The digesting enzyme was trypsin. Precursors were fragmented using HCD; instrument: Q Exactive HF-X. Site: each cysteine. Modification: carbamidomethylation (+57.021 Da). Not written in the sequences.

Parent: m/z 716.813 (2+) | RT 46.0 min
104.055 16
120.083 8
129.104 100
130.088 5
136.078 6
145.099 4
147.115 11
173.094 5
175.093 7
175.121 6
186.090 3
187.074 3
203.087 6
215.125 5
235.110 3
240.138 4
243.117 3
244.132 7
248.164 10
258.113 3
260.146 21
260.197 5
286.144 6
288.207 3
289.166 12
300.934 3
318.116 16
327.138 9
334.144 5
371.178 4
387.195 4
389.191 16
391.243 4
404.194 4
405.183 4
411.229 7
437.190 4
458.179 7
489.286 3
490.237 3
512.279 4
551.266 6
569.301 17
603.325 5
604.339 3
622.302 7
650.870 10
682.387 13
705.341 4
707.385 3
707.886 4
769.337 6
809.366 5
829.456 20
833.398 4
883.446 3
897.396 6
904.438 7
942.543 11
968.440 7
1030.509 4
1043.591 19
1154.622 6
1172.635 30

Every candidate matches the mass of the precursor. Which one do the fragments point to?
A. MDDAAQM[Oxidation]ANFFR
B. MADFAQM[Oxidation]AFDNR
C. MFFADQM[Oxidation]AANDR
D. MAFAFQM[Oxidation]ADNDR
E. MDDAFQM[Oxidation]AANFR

B fits best. Matches among the b and y ions: 1 for A, 10 for B, 2 for C, 3 for D and 1 for E.

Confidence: secure
Fragment ions:
Imm-M: 104.055
b3: 318.116
y2: 289.166
Imm-F: 120.083
a2: 175.093
y8: 968.440
y5: 622.302
y8-CH4SO: 904.438
b2: 203.087
y6: 769.337
y1: 175.121
y7: 897.396
y4: 551.266
y7-CH4SO: 833.398
y3: 404.194
y6-CH4SO: 705.341